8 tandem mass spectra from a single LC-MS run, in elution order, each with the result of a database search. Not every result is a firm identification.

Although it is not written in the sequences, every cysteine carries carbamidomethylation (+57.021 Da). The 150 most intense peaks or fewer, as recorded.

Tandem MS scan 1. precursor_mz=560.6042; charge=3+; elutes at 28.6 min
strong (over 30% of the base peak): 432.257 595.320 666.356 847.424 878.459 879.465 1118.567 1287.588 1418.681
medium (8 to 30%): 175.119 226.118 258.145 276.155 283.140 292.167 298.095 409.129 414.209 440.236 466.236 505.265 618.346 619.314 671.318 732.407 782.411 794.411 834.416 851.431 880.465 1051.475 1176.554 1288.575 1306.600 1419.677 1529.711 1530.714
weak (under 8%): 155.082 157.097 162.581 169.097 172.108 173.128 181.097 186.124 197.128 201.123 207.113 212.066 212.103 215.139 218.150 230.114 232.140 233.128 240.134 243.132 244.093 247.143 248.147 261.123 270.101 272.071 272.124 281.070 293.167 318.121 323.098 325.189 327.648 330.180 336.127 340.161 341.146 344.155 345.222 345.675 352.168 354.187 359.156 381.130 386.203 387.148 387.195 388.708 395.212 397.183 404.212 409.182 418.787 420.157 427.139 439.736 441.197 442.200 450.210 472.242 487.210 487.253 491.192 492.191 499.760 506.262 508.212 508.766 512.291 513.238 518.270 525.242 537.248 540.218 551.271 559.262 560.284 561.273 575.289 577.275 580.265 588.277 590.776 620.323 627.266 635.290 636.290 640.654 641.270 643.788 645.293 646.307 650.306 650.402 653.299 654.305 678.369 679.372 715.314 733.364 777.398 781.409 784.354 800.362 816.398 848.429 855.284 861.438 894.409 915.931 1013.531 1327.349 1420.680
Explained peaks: 175.12 = y1 +R | 232.14 = y2 +G | 345.22 = y3 +I | 432.26 = y4 +S | 595.32 = y5 +Y | 666.36 = y6 +A | 794.41 = y7 +Q | 851.43 = y8 +G | 359.16 = b3 +DKD | 487.21 = b4 +Q | 388.71 = y7-H2O²⁺ | 834.42 = y8-NH3 | 466.24 = y9-NH3²⁺ | 1176.55 = y12-NH3 | 226.12 = b2-H2O | 341.15 = b3-H2O | 212.10 = internal GPG | 240.13 = internal SIG-H2O | 258.15 = internal SIG | 283.14 = internal PGQ | 340.16 = internal GPGQ
Best candidate: DKDQSTGPGQAYSIGR [99%]

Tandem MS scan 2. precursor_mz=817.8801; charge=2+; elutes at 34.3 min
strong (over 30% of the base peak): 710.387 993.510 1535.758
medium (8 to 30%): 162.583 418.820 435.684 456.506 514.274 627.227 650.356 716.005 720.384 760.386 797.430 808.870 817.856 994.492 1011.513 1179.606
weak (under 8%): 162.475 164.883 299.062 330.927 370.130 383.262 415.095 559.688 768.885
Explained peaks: 514.27 = y4 | 710.39 = y6 +PV | 797.43 = y7 +S | 1011.51 = y9 +DV | 993.51 = y9-H2O | 994.49 = y9-NH3 | 1179.61 = y11-H3PO4 | 768.89 = p-H3PO4²⁺ | 808.87 = p-H2O²⁺
Best candidate: ATANS[+79.9663]VDVSPVTTHR [60%] / ATANSVDVS[+79.9663]PVTTHR [15%] / AT[+79.9663]ANSVDVSPVTTHR [15%]

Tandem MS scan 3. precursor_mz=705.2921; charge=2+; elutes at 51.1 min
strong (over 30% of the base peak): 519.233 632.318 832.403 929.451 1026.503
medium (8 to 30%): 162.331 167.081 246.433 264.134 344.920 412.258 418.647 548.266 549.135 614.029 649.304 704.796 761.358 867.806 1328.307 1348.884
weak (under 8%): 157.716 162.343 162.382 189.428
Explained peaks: 519.23 = y4 | 632.32 = y5 +L | 761.36 = y6 +E | 832.40 = y7 +A | 929.45 = y8 +P | 1026.50 = y9 +P | 548.27 = y10-H3PO4²⁺
Best candidate: SES[+79.9663]PPAELPSCR [95%]

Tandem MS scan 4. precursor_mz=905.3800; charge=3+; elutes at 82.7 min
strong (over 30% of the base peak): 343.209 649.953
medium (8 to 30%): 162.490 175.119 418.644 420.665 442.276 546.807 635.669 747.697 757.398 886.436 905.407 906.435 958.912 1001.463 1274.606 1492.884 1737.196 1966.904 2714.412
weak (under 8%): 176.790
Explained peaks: 175.12 = y1 +R | 343.21 = y3 +PA | 442.28 = y4 +V | 757.40 = y6 +WE | 886.44 = y7 +E | 1001.46 = y8 +D
Best candidate: KIVDS[+79.9663]CVQTDDEDQDEWEVPAR [60%] / KIVDSCVQT[+79.9663]DDEDQDEWEVPAR [30%]

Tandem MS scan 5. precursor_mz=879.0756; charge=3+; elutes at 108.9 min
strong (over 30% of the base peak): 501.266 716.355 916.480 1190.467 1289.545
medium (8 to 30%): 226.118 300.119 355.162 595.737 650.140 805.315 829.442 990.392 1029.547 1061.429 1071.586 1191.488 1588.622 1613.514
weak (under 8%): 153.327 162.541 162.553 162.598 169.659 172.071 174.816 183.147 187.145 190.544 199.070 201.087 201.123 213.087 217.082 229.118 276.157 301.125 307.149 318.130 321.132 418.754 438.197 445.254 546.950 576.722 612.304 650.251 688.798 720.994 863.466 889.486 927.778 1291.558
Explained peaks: 276.16 = y2 +EK | 501.27 = y4 +PQ | 716.36 = y6 +SQ | 829.44 = y7 +L | 916.48 = y8 +S | 1029.55 = y9 +I | 805.32 = b7 | 990.39 = b9 +GQ | 1061.43 = b10 +A | 1190.47 = b11 +E | 1289.55 = b12 +V | 612.30 = y5-NH3 | 183.15 = a2 | 199.07 = internal SE-H2O | 201.09 = internal AE | 201.12 = internal IS | 217.08 = internal SE | 226.12 = internal QP | 229.12 = internal EV | 300.12 = internal SET-H2O | 318.13 = internal SET | 355.16 = internal PQE | 301.13 = internal SET-H2O M+1
Best candidate: LPS[+79.9663]PSQDGQAEVSETISLSQPQEK [65%] / LPSPS[+79.9663]QDGQAEVSETISLSQPQEK [25%]

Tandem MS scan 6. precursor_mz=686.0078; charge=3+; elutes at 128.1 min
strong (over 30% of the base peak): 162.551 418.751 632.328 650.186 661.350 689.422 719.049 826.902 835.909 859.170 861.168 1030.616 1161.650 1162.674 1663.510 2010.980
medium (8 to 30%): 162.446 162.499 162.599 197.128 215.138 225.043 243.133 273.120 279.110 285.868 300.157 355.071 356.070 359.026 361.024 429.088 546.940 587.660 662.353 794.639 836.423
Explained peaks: 689.42 = y6 | 1030.62 = y9 +DLL | 1161.65 = y10 +M | 661.35 = y11²⁺ +C | 835.91 = y14²⁺ +EGY | 273.12 = b3 +GSQ | 826.90 = y14-H2O²⁺ | 300.16 = internal LEG
Best candidate: GSQLEGYCMDLLTELAKK [90%]

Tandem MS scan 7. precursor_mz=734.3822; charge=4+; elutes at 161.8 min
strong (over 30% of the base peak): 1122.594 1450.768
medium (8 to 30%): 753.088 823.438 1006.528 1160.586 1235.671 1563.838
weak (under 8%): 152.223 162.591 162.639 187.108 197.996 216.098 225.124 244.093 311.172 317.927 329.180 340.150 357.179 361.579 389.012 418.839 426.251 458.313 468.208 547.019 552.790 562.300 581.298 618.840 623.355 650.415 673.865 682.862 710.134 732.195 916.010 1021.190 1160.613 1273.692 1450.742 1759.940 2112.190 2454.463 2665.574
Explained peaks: 1122.59 = y9 | 1235.67 = y10 +I | 1450.77 = y12 +SQ | 1563.84 = y13 +L | 916.01 = y16²⁺ +PGL | 225.12 = b2 +[-17.0265]-QL | 340.15 = b3 +D | 468.21 = b4 +Q | 581.30 = b5 +L | 552.79 = y9-H2O²⁺ | 673.87 = y11-NH3²⁺ | 1006.53 = b9-H3PO4 | 1160.61 = b11-H3PO4 | 1273.69 = b12-H3PO4 | 216.10 = internal SQ | 244.09 = internal DQ | 311.17 = internal QLS-H2O | 329.18 = internal QLS | 357.18 = internal LDQ
Best candidate: [-17.0265]-QLDQLSRLS[+79.9663]PGLLSQIPEEVREHVK [75%] / [-17.0265]-QLDQLS[+79.9663]RLSPGLLSQIPEEVREHVK [15%]

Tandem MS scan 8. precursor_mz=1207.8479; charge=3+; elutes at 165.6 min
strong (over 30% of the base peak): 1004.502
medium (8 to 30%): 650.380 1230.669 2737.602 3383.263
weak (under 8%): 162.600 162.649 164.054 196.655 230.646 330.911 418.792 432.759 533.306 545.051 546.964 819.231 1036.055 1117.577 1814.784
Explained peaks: 533.31 = y5 | 1004.50 = y10 | 1117.58 = y11 +I | 1230.67 = y12 +L
Best candidate: RTS[+79.9663]ETLECFLSDEES[+79.9663]FDGQLIPTSADSLASR [10%] / RTS[+79.9663]ETLECFLS[+79.9663]DEESFDGQLIPTSADSLASR [10%] / RTSETLECFLS[+79.9663]DEES[+79.9663]FDGQLIPTSADSLASR [5%] / RT[+79.9663]SETLECFLSDEES[+79.9663]FDGQLIPTSADSLASR [5%] / another sequence or form [70%]

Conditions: Species sampled: Carassius carassius. Protein digestion was performed with trypsin. Data were collected on Q Exactive.